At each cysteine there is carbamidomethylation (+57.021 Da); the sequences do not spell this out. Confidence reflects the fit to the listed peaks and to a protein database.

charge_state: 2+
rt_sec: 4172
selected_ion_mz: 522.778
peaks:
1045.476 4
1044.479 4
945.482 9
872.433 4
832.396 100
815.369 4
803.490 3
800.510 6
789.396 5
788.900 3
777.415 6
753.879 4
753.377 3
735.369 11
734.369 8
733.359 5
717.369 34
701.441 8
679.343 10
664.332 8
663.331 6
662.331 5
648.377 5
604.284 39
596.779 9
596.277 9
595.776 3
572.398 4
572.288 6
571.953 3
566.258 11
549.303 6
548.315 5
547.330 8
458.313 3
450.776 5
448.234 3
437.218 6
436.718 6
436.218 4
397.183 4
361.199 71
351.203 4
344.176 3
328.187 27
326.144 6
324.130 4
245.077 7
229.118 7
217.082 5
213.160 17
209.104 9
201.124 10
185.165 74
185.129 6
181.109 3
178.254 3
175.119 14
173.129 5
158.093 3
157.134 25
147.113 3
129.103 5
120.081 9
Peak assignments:
* 158.093 = y1-NH3
* 175.119 = y1
* 185.165 = a2
* 201.124 = int. ID-CO
* 213.160 = b2
* 229.118 = int. ID
* 328.187 = b3
* 344.176 = y2-NH3
* 361.199 = y2
* 604.284 = y5
* 717.369 = y6
* 815.369 = y7-NH3
* 832.396 = y7
* 945.482 = y8
ID: VIDLGADWR, high
Modifications: none
Formula: C47H73N13O14
Monoisotopic mass: 1043.5400 Da
Share of listed intensity explained: 58%

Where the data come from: In terms of species, the sample is from Moorella thermoacetica ATCC 39073. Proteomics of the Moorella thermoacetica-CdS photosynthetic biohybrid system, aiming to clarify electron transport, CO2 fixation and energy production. The sample: strain: ATCC 39073. For digestion, trypsin was used. Mass spectrometer Orbitrap Fusion Lumos, fragmentation HCD.